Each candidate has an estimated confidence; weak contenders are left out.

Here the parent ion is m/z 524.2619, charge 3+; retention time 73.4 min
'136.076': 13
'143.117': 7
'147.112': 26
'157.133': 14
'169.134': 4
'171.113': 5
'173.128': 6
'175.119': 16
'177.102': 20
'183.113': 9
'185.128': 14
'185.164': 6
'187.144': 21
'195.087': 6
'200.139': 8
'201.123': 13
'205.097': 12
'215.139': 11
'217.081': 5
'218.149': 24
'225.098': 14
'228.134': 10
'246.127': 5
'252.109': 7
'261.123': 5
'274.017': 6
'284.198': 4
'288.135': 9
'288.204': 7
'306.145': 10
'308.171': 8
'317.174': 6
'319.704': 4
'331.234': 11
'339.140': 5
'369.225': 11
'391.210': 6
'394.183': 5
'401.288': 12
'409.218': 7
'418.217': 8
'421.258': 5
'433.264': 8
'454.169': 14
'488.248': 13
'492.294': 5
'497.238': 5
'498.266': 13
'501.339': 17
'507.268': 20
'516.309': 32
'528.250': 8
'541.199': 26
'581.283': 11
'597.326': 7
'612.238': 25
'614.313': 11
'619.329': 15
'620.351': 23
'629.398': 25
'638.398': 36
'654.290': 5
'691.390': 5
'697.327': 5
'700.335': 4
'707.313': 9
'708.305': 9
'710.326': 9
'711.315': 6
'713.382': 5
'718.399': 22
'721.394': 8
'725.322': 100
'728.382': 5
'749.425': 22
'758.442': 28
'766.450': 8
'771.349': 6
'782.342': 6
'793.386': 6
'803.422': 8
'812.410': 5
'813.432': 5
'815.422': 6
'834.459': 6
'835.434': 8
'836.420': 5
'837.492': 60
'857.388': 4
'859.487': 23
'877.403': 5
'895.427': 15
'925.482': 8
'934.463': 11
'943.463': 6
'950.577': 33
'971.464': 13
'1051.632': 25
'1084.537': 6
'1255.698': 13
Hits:
* LNVC[+57.0215]LDQMVHVDK, probability 90%
Molecular formula: C66H111N19O21S2; Monoisotopic mass: 1569.7643 Da; Share of listed intensity explained: 7%; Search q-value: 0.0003
Explained peaks:
147.112: y1
498.266: y4
971.464: y8
228.134: b2
200.139: a2
597.326: y5
1084.537: y9
728.382: y6
697.327: b6-H2O

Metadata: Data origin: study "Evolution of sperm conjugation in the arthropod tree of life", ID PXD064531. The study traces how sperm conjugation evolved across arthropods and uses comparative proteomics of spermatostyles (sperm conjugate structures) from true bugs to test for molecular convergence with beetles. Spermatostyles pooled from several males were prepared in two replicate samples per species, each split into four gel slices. The sample: organism: Cuerna striata; material: spermatostyles (pooled from several males); extract: SDS-PAGE gel slice, in-gel tryptic digest; fraction: gel slice 2. The enzyme used for digestion was trypsin. Measured on Orbitrap Fusion Lumos.